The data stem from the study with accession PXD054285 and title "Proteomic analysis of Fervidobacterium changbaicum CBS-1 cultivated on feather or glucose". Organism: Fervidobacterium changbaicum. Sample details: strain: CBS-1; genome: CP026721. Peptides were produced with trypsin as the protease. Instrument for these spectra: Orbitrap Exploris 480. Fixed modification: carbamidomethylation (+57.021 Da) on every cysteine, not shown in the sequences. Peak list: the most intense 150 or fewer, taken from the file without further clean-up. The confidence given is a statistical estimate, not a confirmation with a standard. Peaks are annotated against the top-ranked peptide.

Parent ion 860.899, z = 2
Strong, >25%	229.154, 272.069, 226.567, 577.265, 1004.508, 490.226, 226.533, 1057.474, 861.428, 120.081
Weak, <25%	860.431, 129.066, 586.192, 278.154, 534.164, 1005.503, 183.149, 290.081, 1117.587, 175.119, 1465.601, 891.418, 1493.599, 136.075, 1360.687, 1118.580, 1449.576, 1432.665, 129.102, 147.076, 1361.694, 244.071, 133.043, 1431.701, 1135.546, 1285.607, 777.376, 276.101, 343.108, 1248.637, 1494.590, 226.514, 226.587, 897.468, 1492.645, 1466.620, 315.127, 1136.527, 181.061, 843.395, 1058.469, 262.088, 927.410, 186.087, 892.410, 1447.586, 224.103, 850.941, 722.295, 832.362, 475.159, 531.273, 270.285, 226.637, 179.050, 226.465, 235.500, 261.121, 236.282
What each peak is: 278.154 = y2+; 490.226 = y4+; 577.265 = y5+; 777.376 = y7+; 891.418 = y8+; 1004.508 = y9+; 1117.587 = y10+; 1360.687 = y12+; 1431.701 = y13+; 290.081 = b2+; 475.159 = b4+; 129.102 = y1-H2O+; 261.121 = y2-NH3+; 272.069 = b2-H2O+; 343.108 = b3-H2O+; 586.192 = b5-H2O+; 262.088 = a2+; 315.127 = ANE internal; 133.043 = C(cam) immonium; 1005.503 = y9+ isotope; 1361.694 = y12+ isotope
Peptide call: ECANEILNSISPDMK - 99%
Mods: only the fixed ones
Theoretical neutral mass: 1719.7808 Da
Matched intensity: 35%
From protein: Ferrous iron transport protein B (feoB, A0ABX5QQC4)
Protein positions: 215-229
Taxon: Fervidobacterium changbaicum
Precursor neutral mass: 1719.783 Da